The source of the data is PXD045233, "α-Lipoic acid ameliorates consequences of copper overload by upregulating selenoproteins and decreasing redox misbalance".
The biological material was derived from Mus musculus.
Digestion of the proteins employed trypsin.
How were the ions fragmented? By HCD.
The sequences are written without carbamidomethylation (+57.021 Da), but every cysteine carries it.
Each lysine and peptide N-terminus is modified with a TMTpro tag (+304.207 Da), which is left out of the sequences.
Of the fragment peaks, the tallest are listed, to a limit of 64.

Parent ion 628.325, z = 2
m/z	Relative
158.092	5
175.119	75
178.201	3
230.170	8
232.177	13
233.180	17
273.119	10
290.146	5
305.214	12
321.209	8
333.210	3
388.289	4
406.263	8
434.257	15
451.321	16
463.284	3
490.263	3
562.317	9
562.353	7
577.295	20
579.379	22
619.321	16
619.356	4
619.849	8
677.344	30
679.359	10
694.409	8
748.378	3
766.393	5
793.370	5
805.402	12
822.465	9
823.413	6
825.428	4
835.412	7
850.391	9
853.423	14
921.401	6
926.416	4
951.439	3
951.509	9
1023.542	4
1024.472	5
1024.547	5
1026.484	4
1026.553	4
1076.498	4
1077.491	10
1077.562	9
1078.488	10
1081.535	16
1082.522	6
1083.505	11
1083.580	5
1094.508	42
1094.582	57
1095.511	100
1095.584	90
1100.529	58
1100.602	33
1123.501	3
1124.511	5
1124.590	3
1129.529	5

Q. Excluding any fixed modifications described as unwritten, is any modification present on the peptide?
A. Modifications to report: none.

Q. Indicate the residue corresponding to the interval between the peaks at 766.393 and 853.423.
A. Between the peaks lies a gap of 87.030, matching serine (S), for which the residue mass is 87.032.

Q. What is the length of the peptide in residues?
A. Peptide length = 9 residues.

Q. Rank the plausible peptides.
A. TGSESSIDR
Estimated confidence: near certain

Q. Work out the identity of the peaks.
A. 175.119 [y1]; 577.295 [y5]; 619.321 [precursor-18(2+)]; 1081.535 [b8]; 853.423 [b6]; 305.214 [intact tag]; 273.119 [y2-17]; 679.359 [b4]; 850.391 [y8]; 406.263 [b1]; 835.412 [b6-18]; 793.370 [y7]; 158.092 [y1-17]; 766.393 [b5]; 290.146 [y2]; 825.428 [a6]; 490.263 [y4]; 748.378 [b5-18]; 463.284 [b2]

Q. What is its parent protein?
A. Coatomer subunit gamma-1 (Copg1, Q9QZE5), residues 351 to 359.

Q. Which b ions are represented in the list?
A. b1, b2, b4, b5, b6 and b8.

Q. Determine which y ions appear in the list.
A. y1, y2, y4, y5, y7 and y8.